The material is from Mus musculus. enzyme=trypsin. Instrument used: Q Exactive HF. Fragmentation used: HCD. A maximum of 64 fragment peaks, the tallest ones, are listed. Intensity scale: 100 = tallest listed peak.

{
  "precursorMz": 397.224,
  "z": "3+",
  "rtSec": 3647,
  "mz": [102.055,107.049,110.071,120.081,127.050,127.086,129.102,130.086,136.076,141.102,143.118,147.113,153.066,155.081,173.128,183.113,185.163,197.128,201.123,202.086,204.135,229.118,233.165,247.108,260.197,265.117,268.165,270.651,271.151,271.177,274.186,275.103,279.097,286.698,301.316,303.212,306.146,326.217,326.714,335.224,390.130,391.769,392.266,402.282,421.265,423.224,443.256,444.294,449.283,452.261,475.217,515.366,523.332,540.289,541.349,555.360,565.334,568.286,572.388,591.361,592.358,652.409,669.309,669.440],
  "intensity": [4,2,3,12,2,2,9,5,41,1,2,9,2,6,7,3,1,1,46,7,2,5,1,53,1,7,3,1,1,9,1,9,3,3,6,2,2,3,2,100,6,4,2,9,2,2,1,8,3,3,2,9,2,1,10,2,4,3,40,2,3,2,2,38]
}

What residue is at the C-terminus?
Lysine [K].

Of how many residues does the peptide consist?
Length: 10 residues.

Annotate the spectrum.
147.113 → y1 +K
303.212 → y2 +R
402.282 → y3 +V
515.366 → y4 +L
572.388 → y5 +G
286.698 → y5 2+
669.440 → y6 +P
335.224 → y6 2+
391.769 → y7 2+ +I
449.283 → y8 2+ +D
129.102 → y1-H2O
130.086 → y1-NH3
555.360 → y5-NH3
652.409 → y6-NH3
326.714 → y6-NH3 2+
275.103 → b2-H2O
390.130 → b3-H2O
102.055 → a1
265.117 → a2
127.086 → internal-PG-CO
155.081 → internal-PG
201.123 → internal-DI-CO
229.118 → internal-DI
268.165 → internal-IPG
279.097 → internal-YD
523.332 → internal-PGLVR
136.076 → immonium Y

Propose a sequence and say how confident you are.
EYDIPGLVRK
P(correct): 0.99
Competing matches: -